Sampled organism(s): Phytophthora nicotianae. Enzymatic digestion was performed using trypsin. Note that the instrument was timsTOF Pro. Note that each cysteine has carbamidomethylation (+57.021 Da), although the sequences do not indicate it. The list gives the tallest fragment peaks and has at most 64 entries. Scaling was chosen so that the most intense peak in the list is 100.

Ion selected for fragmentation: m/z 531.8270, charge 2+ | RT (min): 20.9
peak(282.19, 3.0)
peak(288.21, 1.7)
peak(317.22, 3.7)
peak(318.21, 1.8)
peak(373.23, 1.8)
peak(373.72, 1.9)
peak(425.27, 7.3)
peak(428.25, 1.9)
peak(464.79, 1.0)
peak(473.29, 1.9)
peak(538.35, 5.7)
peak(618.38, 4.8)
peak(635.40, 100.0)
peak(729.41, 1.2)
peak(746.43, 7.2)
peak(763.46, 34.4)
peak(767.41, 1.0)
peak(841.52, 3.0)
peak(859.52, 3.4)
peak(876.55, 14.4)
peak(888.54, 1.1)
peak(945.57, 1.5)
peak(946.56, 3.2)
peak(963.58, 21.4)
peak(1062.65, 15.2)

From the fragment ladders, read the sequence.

From precursor m/z 531.8270 and charge 2+, the neutral mass comes to 1061.639 Da.

y ions read from the C-terminal end; the starting point is water plus a proton (19.018):
y 425.27: +406.25 = a stretch of undetermined residues
y 538.35: +113.08 = L/I
y 635.40: +97.05 = P
y 763.46: +128.06 = Q
y 876.55: +113.09 = L/I
y 963.58: +87.03 = S
Last y -> MH+ (whole peptide): 99.07 = V

b series read N-terminus first; origin at a proton (1.007):
b 428.25: +427.24 = a stretch of undetermined residues
b 888.54: +460.29 = a stretch of undetermined residues
From the final b ion to the full peptide (MH+, water subtracted): 156.10 = R

Between the cleavages of b 888.54 and y 425.27, by the precursor mass: 250.16 = possibly H + L/I

Sequence with mass gaps: VSLQPL[250.16]R. Mass does not tell L from I, so L stands for either.

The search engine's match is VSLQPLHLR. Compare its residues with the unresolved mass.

Gap 250.16 -> HL (250.143)
Calculated mass 1061.635 Da; observed 1061.639 Da.

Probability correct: 99%
Ion assignments:
b(3)-H2O 282.19
y(6)-NH3++ 373.72
y(3) 425.27
b(4) 428.25
y(8)-H2O++ 473.29
y(4) 538.35
y(5)-NH3 618.38
y(5) 635.40
y(6)-NH3 746.43
y(6) 763.46
y(7)-NH3 859.52
y(7) 876.55
b(8) 888.54
y(8)-H2O 945.57
y(8)-NH3 946.56
y(8) 963.58
precursor 1062.65